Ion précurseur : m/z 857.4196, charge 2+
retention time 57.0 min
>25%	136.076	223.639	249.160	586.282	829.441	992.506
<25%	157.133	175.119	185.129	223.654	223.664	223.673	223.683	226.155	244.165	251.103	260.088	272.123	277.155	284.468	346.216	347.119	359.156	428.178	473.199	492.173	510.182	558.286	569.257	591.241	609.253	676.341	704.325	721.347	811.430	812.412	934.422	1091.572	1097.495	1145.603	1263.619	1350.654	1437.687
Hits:
  IYSSGDVYPSSSNLPK (confidence 0.90)
Modified residues: none
Formula: C76H116N18O27
Calculated mass: 1712.8257 Da
Mass error: -0.6 ppm
Explained intensity: 75%
Cleavages seen: 7 of 15
Protein's organism: Cajanus cajan
Matched peaks:
  829.441 y8
  992.506 y9
  136.076 Imm-Y
  249.160 a2
  586.282 int PSSSNL
  1437.687 y14
  277.155 b2
  244.165 y2
  347.119 int SSGD
  1350.654 y13
  251.103 int YS
  1091.572 y10
  473.199 int PSSSN
  1263.619 y12
  812.412 y8-NH3
  811.430 y8-H2O
  704.325 b7-H2O
  359.156 int SGDV
  272.123 int GDV
  260.088 int SGD
  226.155 y2-H2O

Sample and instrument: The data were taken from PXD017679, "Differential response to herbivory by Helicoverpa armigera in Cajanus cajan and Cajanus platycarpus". The sample derives from Cajanus cajan. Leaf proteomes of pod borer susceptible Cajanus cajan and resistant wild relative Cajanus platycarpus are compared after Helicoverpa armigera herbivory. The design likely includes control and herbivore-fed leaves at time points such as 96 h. Conditions of this sample: material: leaf. Enzyme used for proteolysis: trypsin. Spectra were acquired on Q Exactive HF.